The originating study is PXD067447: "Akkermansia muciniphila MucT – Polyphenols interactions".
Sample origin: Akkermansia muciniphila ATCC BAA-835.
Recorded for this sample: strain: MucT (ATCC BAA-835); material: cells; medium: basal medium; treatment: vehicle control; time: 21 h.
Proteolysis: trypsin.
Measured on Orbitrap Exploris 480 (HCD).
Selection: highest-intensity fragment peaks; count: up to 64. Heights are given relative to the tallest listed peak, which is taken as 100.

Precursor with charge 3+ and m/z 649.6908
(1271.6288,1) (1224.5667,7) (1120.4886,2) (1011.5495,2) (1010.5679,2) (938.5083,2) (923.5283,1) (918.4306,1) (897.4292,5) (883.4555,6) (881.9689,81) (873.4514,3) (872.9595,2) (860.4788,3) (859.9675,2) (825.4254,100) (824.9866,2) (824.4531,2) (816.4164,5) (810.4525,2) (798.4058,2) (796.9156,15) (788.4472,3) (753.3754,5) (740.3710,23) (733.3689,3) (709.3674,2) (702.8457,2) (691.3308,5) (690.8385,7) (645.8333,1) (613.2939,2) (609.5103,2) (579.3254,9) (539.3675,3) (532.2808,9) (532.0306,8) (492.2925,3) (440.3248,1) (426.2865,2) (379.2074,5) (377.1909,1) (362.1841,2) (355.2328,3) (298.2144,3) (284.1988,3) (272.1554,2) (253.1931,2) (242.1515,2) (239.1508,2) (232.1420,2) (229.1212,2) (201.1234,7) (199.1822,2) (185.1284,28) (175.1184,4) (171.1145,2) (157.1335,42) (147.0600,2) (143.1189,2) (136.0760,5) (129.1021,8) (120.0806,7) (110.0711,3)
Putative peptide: ALLGLVRPTEGSC(+71.04)SIFGR
Match probability: 90%
PTMs: propionamide on C13
Elemental formula: C85H143N25O25S
Precursor error: +5.0 ppm
Share of listed intensity explained: 79%
Bond coverage: 14 of 17
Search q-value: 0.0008
Source protein: ABC transporter related (Amuc_1760, B2UMM2)
Order not fixed by the main ion series: P8-E10, G11-S12
Peak identities: 825.4254 is y15++, 881.9689 is y16++, 157.1335 is a2+, 185.1284 is b2+, 740.3710 is y13++, 796.9156 is y14++, 579.3254 is y5+, 1224.5667 is y11+, 120.0806 is imm. F, 690.8385 is y12++, 201.1234 is internal SI, 897.4292 is y8+, 379.2074 is y3+, 816.4164 is y15-H2O++, 753.3754 is y6+, 175.1184 is y1+, 355.2328 is b4+, 873.4514 is y16-NH3++, 492.2925 is y4+, 298.2144 is b3+, 284.1988 is internal LLG, 171.1145 is internal LG, 938.5083 is y17++, 362.1841 is y3-NH3+, 232.1420 is y2+, 143.1189 is internal LG-CO, 872.9595 is y16-H2O++, 377.1909 is y6++